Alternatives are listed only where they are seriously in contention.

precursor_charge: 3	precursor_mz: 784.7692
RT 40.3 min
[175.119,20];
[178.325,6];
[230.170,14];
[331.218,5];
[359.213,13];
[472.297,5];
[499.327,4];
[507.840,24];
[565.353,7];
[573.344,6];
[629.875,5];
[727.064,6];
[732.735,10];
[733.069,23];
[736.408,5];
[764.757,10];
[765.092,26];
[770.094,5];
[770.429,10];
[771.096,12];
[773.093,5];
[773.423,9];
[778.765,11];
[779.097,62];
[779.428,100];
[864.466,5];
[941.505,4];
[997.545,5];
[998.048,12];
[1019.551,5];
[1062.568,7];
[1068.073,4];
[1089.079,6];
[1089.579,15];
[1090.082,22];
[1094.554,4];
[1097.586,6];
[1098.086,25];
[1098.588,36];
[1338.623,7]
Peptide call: [TMT6plex]-ELTYQTEEDRK[TMT6plex]NVLR [99%]
Modifications: a TMT 6/10/11-plex tag on the N-terminus and a TMT 6/10/11-plex tag on K11
Calculated monoisotopic mass: 2351.2851 Da
Precursor error: +0.3 ppm
Explained intensity: 55%
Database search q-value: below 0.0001
Precursor neutral mass: 2351.286 Da
Order not fixed by the main ion series: T6-E7, R10-L14
Peak identities: 175.119 = y1, 507.840 = y6++, 565.353 = y7++, 629.875 = y8++, 997.545 = y14++, 359.213 = b1, 472.297 = b2, 573.344 = b3, 736.408 = b4, 864.466 = b5, 1094.554 = b7, 1338.623 = b9, 499.327 = y6-NH3++, 331.218 = a1, 778.765 = parent-H2O+++, 779.097 = parent-NH3+++, 230.170 = cleaved tag, 779.428 = parent-NH3+++ M+1, 998.048 = y14++ M+1

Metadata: The sample was sourced from Mus musculus. Experimental condition: strain: C57BL/6J; material: quadriceps muscle; extract: TiO2 phosphopeptide enrichment (acetyl-lysine flow-through); sex: female; mixed groups: young, aged, aged + Corylin, pooled reference. Peptides were produced with trypsin as the protease. Instrument of acquisition: Orbitrap Fusion Lumos.